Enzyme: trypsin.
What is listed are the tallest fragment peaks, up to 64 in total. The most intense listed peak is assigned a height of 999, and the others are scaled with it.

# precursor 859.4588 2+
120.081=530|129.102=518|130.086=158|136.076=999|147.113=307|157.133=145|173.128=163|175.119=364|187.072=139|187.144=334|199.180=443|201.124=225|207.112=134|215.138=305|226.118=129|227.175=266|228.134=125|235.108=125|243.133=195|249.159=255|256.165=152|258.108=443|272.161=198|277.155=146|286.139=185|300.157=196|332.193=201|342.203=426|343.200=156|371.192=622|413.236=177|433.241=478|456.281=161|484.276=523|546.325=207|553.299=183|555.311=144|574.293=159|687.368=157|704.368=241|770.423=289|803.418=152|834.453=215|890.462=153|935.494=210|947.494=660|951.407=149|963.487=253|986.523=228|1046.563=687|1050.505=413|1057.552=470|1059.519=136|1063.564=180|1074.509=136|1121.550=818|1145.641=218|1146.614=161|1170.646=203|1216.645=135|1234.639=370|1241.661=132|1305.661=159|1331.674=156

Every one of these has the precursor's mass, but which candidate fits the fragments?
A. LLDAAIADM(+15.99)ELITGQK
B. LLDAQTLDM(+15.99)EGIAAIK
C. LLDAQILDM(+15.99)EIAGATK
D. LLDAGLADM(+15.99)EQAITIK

LLDAAIADM(+15.99)ELITGQK, candidate A. b and y ions with a match: 13 for A, 6 for B, 5 for C and 5 for D.

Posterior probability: 0.99
Explained peaks: 1121.55 = y10+; 371.19 = int(LDAA); 484.28 = b5+; 129.10 = y1-H2O+; 433.24 = y4+; 1057.55 = y10-CH4SO+; 258.11 = int(DAA); 199.18 = a2+; 342.20 = b3+; 1050.51 = y9+; 1234.64 = y11+; 147.11 = y1+; 227.18 = b2+; 935.49 = y8+; 546.33 = y5+; 332.19 = y3+; 272.16 = int(ITG); 300.16 = int(LDA); 413.24 = b4+; 456.28 = a5+; 1305.66 = y12+; 130.09 = y1-NH3+; 256.17 = int(AAI)